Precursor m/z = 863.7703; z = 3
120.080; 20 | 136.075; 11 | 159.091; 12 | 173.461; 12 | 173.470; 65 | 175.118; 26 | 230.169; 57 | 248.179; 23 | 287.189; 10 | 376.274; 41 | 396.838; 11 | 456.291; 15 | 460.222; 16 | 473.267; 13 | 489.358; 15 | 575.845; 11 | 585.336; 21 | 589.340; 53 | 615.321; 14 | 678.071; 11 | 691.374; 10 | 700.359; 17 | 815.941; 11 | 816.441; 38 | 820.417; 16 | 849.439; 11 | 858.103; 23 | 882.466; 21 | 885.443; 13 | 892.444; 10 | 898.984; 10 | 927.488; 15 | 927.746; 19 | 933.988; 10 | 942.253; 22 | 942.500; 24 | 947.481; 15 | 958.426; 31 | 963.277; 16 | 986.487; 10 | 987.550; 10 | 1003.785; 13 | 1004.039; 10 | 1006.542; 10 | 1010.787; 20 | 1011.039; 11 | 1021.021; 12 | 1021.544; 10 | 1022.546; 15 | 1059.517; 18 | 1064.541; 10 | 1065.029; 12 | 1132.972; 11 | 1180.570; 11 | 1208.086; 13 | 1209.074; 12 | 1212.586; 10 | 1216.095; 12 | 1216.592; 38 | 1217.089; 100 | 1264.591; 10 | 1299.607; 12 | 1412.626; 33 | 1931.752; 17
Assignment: [+229.1629]-GWFAEK[+229.1629]PLEDMMFSWTR
ID confidence: 99%
Alternatives: none found
PTMs: a TMT 6/10/11-plex tag on the N-terminus and a TMT 6/10/11-plex tag on K6
Calculated mass: 2588.2962 Da
Bond coverage: 10 of 16
Protein: LCCL domain-containing protein (CTHT_0017330, G0S2I3)
Precursor neutral mass: 2588.289 Da
Order taken from the database: F3-A4, P7-D10, W15-T16
Annotation: {"120.08": "F immonium", "159.09": "W immonium", "175.12": "y1", "230.17": "intact tag", "287.19": "b1", "473.27": "b2", "589.34": "b6++", "691.37": "b4", "816.44": "b10++", "820.42": "b5", "858.10": "parent-NH3+++", "885.44": "y12++", "947.48": "b12++", "958.43": "y7", "1021.02": "b13++", "1064.54": "b14++", "1208.09": "b16++", "1412.63": "y11"}

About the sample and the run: Organism of origin: Thermochaetoides thermophila. The sample: strain: CGMCC 3.17990; material: mycelium; medium: CCM medium; time: 3 days growth; temperature: 30, 50 and 55 °C mixed in one TMT set; fraction: 1. The digestion used trypsin. Acquisition: HCD on Q Exactive Plus.